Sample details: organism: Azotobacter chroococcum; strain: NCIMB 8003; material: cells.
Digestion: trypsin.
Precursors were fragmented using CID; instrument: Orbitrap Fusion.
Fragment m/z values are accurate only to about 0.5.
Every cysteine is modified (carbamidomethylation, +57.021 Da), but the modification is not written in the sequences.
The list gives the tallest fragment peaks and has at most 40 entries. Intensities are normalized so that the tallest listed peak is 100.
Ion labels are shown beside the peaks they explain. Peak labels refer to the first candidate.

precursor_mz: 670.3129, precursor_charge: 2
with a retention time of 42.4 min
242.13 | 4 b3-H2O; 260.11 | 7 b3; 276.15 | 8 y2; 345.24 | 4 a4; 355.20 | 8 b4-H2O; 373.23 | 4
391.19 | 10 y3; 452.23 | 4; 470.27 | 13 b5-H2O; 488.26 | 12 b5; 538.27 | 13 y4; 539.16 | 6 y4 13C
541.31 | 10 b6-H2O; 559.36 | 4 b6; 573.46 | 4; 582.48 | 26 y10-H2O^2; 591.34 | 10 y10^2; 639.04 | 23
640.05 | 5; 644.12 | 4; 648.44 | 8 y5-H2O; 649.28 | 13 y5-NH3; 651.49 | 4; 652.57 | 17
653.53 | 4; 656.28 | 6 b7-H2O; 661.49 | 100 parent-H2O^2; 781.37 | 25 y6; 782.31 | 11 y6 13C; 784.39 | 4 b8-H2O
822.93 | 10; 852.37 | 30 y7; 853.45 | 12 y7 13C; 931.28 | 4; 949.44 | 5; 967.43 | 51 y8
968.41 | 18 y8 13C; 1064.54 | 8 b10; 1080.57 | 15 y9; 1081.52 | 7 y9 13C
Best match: TGTLDADQFDEK
Confidence: 99%
Not ruled out: nothing close
Theoretical neutral mass: 1338.5939 Da; Mass error: +12.9 ppm; Bond coverage: 8 of 11; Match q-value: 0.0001; Stretches of unproven order: T1-G2, D7-Q8, E11-K12